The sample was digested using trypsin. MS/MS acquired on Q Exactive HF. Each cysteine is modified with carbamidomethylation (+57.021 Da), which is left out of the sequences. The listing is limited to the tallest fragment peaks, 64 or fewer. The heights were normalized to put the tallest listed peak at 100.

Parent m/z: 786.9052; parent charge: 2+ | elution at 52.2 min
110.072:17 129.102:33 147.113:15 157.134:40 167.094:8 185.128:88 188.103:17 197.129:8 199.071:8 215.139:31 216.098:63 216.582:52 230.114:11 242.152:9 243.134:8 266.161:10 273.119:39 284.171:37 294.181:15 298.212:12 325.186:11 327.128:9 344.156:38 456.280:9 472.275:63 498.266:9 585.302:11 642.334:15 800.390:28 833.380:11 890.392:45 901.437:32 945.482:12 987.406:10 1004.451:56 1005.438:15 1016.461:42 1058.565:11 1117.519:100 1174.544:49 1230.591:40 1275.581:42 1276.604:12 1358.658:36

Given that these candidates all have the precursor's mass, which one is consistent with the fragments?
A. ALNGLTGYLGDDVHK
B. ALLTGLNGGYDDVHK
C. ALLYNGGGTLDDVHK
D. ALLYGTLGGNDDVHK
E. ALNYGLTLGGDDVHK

Which one? B, ALLTGLNGGYDDVHK. Matched fragment ions of the b and y series: 4 for A, 12 for B, 6 for C, 6 for D and 4 for E.

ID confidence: confident
Peaks accounted for: {"H immonium": 110.072, "y1-H2O": 129.102, "y1": 147.113, "a2": 157.134, "b2": 185.128, "int(LT-H2O)": 197.129, "int(LT)": 215.139, "y2-H2O": 266.161, "y2": 284.171, "b3": 298.212, "b5": 456.280, "y4": 498.266, "y7": 833.380, "y8": 890.392, "y9-NH3": 987.406, "y9": 1004.451, "y10": 1117.519, "y11": 1174.544, "y12": 1275.581}
Looks chimeric with: NTGALTDTSQYQFK, charge 2, m/z 787.38; its peaks: b2 216.098, b3 273.119, y2 294.181, b4 344.156, y4 585.302, y6 800.390, y7 901.437, y8 1016.461, y10 1230.591, y12 1358.658